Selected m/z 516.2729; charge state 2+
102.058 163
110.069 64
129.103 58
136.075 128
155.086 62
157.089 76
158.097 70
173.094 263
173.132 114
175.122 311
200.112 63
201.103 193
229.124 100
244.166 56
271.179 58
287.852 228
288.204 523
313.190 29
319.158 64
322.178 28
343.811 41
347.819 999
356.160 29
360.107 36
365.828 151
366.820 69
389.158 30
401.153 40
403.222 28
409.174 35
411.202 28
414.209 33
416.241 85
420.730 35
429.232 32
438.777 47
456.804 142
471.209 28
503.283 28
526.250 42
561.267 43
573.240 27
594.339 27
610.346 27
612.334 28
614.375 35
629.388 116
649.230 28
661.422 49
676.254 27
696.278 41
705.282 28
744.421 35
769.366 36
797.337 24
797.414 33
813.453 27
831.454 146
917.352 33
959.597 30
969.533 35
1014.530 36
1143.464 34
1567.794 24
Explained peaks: y1 175.122; y2 288.204; y3 403.222; y5 629.388; y6 744.421; y7 831.454; y2-NH3 271.179; y7-H2O 813.453; a2 173.094; SDLL internal 429.232
Matches:
1. AESDLLDIR (0.99)
Formula: C43H74N12O17 | Theoretical neutral mass: 1030.5295 Da | Bond coverage: 6 of 8 | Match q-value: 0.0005 | Organism: Corynebacterium glutamicum | Observed mass: 1030.531 Da

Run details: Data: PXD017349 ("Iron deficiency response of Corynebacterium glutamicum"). Organism(s): Corynebacterium glutamicum ATCC 13032. Experimental condition: strain: ATCC 13032; genotype: wild type; material: cells; medium: glucose minimal medium; time: late exponential phase; treatment: regular iron; dose: 36 µM iron. Protein cleavage by trypsin. Tandem mass spectra were obtained on TripleTOF 6600.